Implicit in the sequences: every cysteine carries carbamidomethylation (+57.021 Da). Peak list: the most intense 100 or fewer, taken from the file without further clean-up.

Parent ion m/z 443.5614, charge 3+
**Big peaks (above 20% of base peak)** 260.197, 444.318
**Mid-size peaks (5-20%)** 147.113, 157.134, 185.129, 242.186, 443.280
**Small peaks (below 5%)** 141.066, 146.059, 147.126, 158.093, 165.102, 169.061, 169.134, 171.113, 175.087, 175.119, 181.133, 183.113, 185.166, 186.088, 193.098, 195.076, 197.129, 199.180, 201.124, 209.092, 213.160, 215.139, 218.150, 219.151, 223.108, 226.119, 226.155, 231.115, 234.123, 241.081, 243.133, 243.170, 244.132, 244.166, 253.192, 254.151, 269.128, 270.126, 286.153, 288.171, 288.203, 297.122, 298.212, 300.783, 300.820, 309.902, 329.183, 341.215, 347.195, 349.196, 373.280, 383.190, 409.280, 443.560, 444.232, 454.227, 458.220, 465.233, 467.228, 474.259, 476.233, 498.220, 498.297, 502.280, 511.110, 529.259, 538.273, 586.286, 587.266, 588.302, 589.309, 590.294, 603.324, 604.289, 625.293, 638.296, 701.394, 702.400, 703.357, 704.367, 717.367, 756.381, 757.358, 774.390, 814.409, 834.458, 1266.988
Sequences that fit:
- GT(-h2o)IEDKVQEEAK, about even
- GTIED(-h2o)KVQEEAK, less likely
- GTIE(-h2o)DKVQEEAK, less likely
These differ only in where the modification sits.
Protein match: Cytochrome P450 2C13, male-specific (Cyp2c13, P20814); Position in protein: 139-150
Peak annotations under the best match: b2 (141.066) | y1 (147.113) | y2-NH3 (201.124) | y2 (218.150) | y2 iso1 (219.151) | a3 (226.155) | b3 (254.151) | y3-H2O (329.183) | y3 (347.195) | b4 (383.190) | precursor^3+ (443.560) | y4-H2O (458.220) | y8-NH3^2+ (465.233) | y4 (476.233) | b5 (498.220) | y9-H2O^2+ (529.259) | y9^2+ (538.273) | y5-H2O (586.286) | y5-NH3 (587.266) | y5 (604.289) | y6 (703.357) | y6 iso1 (704.367)

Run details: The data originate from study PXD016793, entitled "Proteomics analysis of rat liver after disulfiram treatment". Material from Rattus norvegicus was analysed. Conditions of this sample: strain: Sprague-Dawley; material: liver; treatment: none (standard diet alone); dose: 0 mg/kg body weight; medium: standard diet; time: 12 weeks. The enzyme used for digestion was trypsin. Mass spectrometer Q Exactive, fragmentation HCD.